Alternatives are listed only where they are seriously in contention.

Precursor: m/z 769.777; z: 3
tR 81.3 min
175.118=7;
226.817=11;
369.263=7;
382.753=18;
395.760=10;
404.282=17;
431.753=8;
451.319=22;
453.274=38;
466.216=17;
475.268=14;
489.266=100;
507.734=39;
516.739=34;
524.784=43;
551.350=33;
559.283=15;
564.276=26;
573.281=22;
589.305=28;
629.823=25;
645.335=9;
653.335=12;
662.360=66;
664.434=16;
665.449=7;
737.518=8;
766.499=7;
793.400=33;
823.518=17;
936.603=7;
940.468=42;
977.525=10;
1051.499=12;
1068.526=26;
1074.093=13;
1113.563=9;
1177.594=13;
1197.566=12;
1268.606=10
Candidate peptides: {"[TMTpro]-EMHGGDTIIILGTTLK[TMTpro]": "confident"}
Mods: a TMTpro tag on the N-terminus and a TMTpro tag on K16
Chemical formula: C90[13C]14H177N21[15N]4O30S
Explained intensity: 26%
Bonds covered: 9 of 15
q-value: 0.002
From protein: histidine kinase (ragB, Q6MHZ1)
Position in protein: 133-148
Species: Bdellovibrio bacteriovorus
Neutral mass: 2306.309 Da
Order taken from the database: E1-D6, T14-L15
Interpreted peaks: y1+ +K[TMTpro] 451.32, y3+ +TL 665.45, y4+ +T 766.50, y5+ +G 823.52, y6+ +L 936.60, b6++ 466.22, b7++ +T 516.74, b8++ +I 573.28, b9++ +I 629.82, b7-H2O++ 507.73, b8-H2O++ 564.28

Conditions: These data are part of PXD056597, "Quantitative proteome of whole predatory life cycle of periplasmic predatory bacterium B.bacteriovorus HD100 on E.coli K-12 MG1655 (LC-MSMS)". The analysed material came from Bdellovibrio bacteriovorus HD100. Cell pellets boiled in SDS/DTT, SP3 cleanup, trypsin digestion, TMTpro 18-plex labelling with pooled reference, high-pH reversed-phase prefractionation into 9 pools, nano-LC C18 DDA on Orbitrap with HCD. Sample details: strain: HD100 and K-12 MG1655; material: cell pellet; genotype: wild type; medium: Ca/HEPES buffer. The proteins had been digested by trypsin. Spectra from Orbitrap Fusion Lumos.